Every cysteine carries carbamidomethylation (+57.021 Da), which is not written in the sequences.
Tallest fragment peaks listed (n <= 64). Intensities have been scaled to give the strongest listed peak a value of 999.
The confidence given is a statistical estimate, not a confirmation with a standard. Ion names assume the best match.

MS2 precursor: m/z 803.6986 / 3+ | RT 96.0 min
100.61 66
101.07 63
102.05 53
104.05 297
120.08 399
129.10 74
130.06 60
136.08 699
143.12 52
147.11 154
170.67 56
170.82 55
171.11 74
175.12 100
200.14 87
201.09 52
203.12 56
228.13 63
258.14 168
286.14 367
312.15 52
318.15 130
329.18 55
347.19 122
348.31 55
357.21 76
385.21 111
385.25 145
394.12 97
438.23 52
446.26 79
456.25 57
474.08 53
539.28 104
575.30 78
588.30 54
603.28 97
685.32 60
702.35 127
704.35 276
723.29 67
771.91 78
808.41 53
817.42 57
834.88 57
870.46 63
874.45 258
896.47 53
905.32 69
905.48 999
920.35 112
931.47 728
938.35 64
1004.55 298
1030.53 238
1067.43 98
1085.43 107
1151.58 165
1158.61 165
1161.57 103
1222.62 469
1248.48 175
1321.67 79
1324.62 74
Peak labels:
147.11  y1
347.19  y3
446.26  y4
575.30  y5
704.35  y6
817.42  y7
874.45  y8
931.47  y9
1030.53  y10
1161.57  y11
1324.62  y12
394.12  b3
723.29  b6
938.35  b8
1085.43  b9
1248.48  b10
129.10  y1-H2O
258.14  y2-H2O
130.06  y2-NH3^2
329.18  y3-H2O
834.88  y15-H2O^2
920.35  b8-H2O
1067.43  b9-H2O
143.12  internal GI-CO
171.11  internal GI
201.09  internal AE
228.13  internal GGI
101.07  Imm-Q
102.05  Imm-E
104.05  Imm-M
120.08  Imm-F
136.08  Imm-Y
Top hit: YDDLSEQSFYMVGGIEEVAEK (confident, 99%)
Chemical formula: C106H157N23O39S
Precursor error: +0.4 ppm
Explained intensity: 53%
Bonds covered: 14 of 20
Protein's organism: Marchantia polymorpha
Residues the ladder does not order: Y1-D3, L4-E6, Q7-S8, A19-E20

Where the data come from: Organism: Marchantia polymorpha. The sample: run type: fraction series; material: thallus with rhizoids; pooled conditions: Tak-1, Tak-2, Mpfer-1, Mpmri-1; extract: strong cation exchange fractionation; fraction: SCX fraction 5. The proteins were cleaved with trypsin. Instrument: Q Exactive Plus; fragmentation: HCD.